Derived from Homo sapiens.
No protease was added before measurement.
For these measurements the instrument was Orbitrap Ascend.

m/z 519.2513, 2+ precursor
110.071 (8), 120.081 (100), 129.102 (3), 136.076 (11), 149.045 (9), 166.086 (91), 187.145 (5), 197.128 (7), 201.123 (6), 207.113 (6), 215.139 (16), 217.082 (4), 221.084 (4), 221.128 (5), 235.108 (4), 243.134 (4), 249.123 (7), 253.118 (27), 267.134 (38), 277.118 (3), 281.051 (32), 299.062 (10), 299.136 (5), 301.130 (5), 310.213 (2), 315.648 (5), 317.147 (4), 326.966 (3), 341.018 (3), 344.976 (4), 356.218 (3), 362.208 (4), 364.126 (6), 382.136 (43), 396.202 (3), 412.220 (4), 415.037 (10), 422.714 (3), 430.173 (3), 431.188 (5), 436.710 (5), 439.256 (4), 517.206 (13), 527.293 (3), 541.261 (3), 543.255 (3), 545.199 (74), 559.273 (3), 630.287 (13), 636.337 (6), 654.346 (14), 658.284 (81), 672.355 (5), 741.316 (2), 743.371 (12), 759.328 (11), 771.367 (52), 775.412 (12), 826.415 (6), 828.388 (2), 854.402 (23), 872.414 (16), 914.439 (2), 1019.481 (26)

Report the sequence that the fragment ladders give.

The precursor m/z of 519.2513 at charge 2+ translates to a neutral mass of 1036.488 Da.

Reading from the N-terminal end, the b series starts at a proton (1.007):
b? 382.136: +381.129 = a gap of unknown composition
b? 545.199: +163.063 = Y
b? 658.284: +113.085 = L/I
b? 771.367: +113.083 = L/I
b? 872.414: +101.047 = T
Gap from the last b ion to MH+ - H2O: 147.07 = F

These singly charged ions give only part of the sequence: {381.129}YLLTF. Leu and Ile weigh the same, so both are written L.

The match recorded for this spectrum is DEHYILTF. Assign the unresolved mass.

381.129 = DEH (calculated 381.128)
The peptide's calculated mass is 1036.487 Da.

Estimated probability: 0.99
Annotated peaks: imm F = 120.081; y_1 = 166.086; b_5 = 658.284; b_4 = 545.199; b_6 = 771.367; b_3 = 382.136; y_2 = 267.134; b_7-H2O = 854.402; int(LT) = 215.139; b_7 = 872.414; a_4 = 517.206; a_5 = 630.287; y_6-H2O = 775.412; a_6 = 743.371; imm Y = 136.076; imm H = 110.071; int(LT-H2O) = 197.128; y_2-H2O = 249.123; b_3-H2O = 364.126; int(LT-CO) = 187.145; int(HY) = 301.130; b_7++ = 436.710; y_3-H2O = 362.208; a_2 = 217.082; int(EHY) = 430.173; int(EHYI) = 543.255